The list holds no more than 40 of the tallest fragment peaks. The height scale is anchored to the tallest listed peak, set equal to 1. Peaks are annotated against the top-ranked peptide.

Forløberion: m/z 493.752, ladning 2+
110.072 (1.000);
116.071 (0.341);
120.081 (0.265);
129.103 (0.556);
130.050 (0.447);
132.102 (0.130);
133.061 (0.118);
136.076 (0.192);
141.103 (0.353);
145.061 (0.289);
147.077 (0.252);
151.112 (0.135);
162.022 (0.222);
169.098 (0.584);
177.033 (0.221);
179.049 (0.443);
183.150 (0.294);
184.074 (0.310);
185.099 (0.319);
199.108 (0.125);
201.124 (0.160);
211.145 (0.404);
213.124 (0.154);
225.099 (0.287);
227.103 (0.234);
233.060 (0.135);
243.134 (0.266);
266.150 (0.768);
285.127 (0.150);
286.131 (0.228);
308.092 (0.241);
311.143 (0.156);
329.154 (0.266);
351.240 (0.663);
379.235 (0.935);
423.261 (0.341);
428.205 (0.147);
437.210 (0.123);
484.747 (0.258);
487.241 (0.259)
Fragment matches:
  132.102 y1+
  487.241 y4+
  225.099 b2+
  428.205 b7++
  243.134 y2-H2O+
  484.747 precursor-H2O++
  110.072 imm. H
  120.081 imm. F
Peptide matches:
  HSFKPEEL: 0.75
Neutral mass: 985.489 Da

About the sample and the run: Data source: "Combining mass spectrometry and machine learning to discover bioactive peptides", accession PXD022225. Organism(s): Mus musculus. Keep in mind that nobody digested this sample with a protease before measuring it. For these spectra the fragmentation method was HCD.